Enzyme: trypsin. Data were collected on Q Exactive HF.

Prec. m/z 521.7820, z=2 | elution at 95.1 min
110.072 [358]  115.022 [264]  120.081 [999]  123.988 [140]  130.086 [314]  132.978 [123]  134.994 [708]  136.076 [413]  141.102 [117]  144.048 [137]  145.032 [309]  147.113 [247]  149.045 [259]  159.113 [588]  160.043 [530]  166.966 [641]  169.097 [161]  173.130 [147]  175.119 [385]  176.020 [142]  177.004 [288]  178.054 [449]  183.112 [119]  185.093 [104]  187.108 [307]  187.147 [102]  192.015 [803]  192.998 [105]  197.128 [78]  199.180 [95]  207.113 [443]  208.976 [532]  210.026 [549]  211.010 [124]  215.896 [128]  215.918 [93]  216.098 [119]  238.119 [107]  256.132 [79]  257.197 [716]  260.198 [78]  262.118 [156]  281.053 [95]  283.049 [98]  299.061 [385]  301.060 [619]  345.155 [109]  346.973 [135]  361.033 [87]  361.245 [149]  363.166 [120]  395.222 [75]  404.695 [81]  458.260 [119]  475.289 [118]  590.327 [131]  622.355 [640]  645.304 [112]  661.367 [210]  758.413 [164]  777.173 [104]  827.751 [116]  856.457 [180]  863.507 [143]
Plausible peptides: {"VSSFFNTLK": 0.99}
Intensity explained: 25%
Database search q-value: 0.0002
Order taken from the database: V1-S2, S3-F4
Assignments: 147.113 (y1) | 260.198 (y2) | 361.245 (y3) | 475.289 (y4) | 622.355 (y5) | 856.457 (y7) | 187.108 (b2) | 130.086 (y1-NH3) | 458.260 (y4-NH3) | 169.097 (b2-H2O) | 256.132 (b3-H2O) | 159.113 (a2) | 345.155 (int FNT-H2O) | 363.166 (int FNT) | 120.081 (immonium F)